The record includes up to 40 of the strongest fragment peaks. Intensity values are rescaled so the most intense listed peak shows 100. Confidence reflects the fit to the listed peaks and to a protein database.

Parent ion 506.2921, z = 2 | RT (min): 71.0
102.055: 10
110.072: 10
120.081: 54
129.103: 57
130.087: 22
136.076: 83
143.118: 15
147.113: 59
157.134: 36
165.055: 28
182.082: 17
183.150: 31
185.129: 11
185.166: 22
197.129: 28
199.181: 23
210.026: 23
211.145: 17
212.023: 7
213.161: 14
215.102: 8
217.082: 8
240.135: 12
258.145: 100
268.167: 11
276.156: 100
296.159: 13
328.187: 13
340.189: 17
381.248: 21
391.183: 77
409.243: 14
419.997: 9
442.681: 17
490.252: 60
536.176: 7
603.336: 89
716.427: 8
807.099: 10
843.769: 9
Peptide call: [Gln->pyro-Glu]-QLALLVDEK (confident)
Mods: cyclisation to pyroglutamate on the N-terminus; Elemental formula: C46H78N10O15; Theoretical neutral mass: 1010.5648 Da; Mass error: +4.8 ppm; Explained intensity: 66%; Bonds covered: 6 of 8; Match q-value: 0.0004
Labelled peaks: imm E 102.06 | y1-H2O 129.10 | y1-NH3 130.09 | y1 147.11 | int(LA-CO) 157.13 | int(LA) 185.13 | int(LV-CO) 185.17 | a2 197.13 | int(LV) 213.16 | int(VD) 215.10 | y2-H2O 258.15 | a3 268.17 | y2 276.16 | b3 296.16 | int(LVD) 328.19 | a4 381.25 | y3 391.18 | b4 409.24 | y4 490.25 | y5 603.34 | y6 716.43

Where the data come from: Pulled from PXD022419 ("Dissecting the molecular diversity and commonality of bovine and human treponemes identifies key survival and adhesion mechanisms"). The sample: organism: Treponema sp. T19; material: cell pellet. The peptides result from digestion with trypsin. Mass spectrometer used: Q Exactive.